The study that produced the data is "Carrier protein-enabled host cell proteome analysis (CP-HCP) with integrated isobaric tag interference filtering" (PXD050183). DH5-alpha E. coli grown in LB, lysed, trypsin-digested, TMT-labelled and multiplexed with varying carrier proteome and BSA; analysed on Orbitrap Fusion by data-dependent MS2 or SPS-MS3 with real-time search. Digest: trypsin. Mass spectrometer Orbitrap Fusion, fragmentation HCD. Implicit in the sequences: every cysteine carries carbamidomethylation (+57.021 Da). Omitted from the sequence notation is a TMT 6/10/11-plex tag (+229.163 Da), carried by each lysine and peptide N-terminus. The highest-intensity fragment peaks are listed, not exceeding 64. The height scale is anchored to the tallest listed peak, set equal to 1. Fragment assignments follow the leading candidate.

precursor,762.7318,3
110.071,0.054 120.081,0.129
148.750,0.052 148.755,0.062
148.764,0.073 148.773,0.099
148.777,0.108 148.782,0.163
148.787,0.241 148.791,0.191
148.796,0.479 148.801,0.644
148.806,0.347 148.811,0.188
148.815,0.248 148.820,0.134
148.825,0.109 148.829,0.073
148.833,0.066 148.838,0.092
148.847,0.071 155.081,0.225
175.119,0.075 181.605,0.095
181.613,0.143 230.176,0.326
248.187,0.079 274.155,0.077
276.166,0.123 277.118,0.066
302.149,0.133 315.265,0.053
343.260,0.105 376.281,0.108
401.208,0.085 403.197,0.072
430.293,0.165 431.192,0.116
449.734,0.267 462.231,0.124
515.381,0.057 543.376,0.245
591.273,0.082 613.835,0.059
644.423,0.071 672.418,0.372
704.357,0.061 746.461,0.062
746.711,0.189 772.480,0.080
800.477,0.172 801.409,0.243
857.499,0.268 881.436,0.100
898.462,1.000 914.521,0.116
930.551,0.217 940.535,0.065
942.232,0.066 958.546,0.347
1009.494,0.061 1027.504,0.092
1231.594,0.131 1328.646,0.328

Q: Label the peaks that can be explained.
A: 175.119 (y1), 276.166 (y2), 462.231 (y4), 591.273 (y5), 704.357 (y6), 801.409 (y7), 401.208 (y7 2+), 898.462 (y8), 449.734 (y8 2+), 1027.504 (y9), 1231.594 (y11), 1328.646 (y12), 672.418 (b4), 800.477 (b5), 857.499 (b6), 958.546 (b7), 881.436 (y8-NH3), 1009.494 (y9-H2O), 940.535 (b7-H2O), 772.480 (a5), 930.551 (a7), 155.081 (PG internal), 277.118 (FE internal), 302.149 (PGF internal), 403.197 (TPGF internal), 431.192 (PGFE internal), 120.081 (imm. F)

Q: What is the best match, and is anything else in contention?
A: ISLEQGTPGFEPPLEGETR, 0.99